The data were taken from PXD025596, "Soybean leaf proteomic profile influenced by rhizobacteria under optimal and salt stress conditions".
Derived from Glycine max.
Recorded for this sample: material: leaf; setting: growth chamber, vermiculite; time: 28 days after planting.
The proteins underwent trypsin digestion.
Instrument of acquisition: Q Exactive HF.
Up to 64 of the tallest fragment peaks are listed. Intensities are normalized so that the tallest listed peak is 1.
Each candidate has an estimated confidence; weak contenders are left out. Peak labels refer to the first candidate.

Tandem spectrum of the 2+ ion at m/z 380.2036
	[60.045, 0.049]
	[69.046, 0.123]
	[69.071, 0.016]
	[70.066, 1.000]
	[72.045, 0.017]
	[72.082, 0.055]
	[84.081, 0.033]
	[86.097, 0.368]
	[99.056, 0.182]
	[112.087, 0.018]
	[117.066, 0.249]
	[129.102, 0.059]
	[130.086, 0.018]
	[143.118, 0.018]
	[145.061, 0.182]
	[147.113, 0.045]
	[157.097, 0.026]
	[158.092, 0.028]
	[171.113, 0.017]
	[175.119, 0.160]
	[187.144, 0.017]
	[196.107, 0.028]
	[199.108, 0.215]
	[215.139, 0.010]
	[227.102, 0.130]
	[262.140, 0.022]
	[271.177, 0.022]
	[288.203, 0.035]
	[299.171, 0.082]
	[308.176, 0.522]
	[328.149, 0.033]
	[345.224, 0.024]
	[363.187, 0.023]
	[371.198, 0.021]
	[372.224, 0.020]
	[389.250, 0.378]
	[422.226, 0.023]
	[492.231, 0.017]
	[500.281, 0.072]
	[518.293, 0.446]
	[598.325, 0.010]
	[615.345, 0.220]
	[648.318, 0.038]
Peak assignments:
* 70.07 = immonium P
* 308.18 = y5++
* 518.29 = y4
* 389.25 = y3
* 86.10 = immonium L/I
* 117.07 = a2
* 615.35 = y5
* 199.11 = internal-PE-CO
* 145.06 = b2
* 175.12 = y1
* 227.10 = internal-PE
* 299.17 = y5-H2O++
* 500.28 = y4-H2O
* 60.05 = immonium S
* 288.20 = y2
* 328.15 = internal-PET
* 158.09 = y1-NH3
* 271.18 = y2-NH3
* 371.20 = p-H2O++
* 372.22 = y3-NH3
* 112.09 = immonium R-NH3
* 187.14 = internal-TL-CO
* 598.33 = y5-NH3
* 215.14 = internal-TL
Peptide call: GSPETLR (confidence 99%)
Modifications: none
Chemical formula: C31H54N10O12
Intensity explained: 85%
Residues whose order the peaks leave open: G1-S2